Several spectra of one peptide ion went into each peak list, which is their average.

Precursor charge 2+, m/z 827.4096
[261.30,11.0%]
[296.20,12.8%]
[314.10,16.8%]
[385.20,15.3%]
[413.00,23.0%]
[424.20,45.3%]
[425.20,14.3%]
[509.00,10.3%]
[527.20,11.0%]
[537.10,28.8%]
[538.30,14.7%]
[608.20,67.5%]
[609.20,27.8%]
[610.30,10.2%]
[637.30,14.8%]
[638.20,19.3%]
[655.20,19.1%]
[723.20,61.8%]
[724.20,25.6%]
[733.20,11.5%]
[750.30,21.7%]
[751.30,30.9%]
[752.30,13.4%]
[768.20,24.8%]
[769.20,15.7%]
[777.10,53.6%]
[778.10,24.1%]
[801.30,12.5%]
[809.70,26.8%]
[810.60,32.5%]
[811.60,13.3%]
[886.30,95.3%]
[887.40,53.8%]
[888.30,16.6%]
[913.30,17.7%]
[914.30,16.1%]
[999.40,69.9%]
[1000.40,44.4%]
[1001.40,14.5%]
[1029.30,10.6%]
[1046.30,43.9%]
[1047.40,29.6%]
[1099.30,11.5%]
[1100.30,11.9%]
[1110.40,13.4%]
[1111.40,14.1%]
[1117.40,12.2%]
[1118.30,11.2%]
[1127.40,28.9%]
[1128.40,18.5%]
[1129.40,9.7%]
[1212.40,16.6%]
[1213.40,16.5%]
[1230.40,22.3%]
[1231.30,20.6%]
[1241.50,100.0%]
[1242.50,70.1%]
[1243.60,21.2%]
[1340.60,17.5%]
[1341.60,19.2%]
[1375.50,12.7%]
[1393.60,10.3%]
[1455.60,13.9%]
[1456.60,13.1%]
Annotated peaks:
y3 +YNK 424.20
y4 +L 537.10
y5 +A 608.20
y6 +D 723.20
y7 +Y 886.30
y8 +L 999.40
y9 +Q 1127.40
y10 +N 1241.50
y11 +V 1340.60
y12 +D 1455.60
y13++ +P 777.10
b3 +TPD 314.10
b4 +V 413.00
b5 +N 527.20
b6 +Q 655.20
b7 +L 768.20
b9 +YD 1046.30
b10 +A 1117.40
b11 +L 1230.40
b12 +Y 1393.60
y9-NH3 1110.40
b5-H2O 509.00
b6-NH3 638.20
b7-H2O 750.30
b8-H2O 913.30
b9-NH3 1029.30
b10-H2O 1099.30
b10-NH3 1100.30
b11-H2O 1212.40
b12-H2O 1375.50
y3 isotope 425.20
y5 isotope 609.20
y6 isotope 724.20
b7 isotope 769.20
y7 isotope 887.40
y8 isotope 1000.40
b9 isotope 1047.40
y9 isotope 1128.40
b11 isotope 1231.30
y10 isotope 1242.50
y12 isotope 1456.60
Potential peptides:
  TPDVNQLYDALYNK (confidence 99%)
PTMs: none; Molecular formula: C74H112N18O25; Theoretical neutral mass: 1652.8046 Da; Explained intensity: 76%; Source protein: Glycerophosphodiester phosphodiesterase, periplasmic (glpQ, P09394); Location: 324-337; Species: Escherichia coli

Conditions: The sample originates from Escherichia coli. The method of fragmentation was CID. The fragment scans are low resolution (about ±0.5 m/z).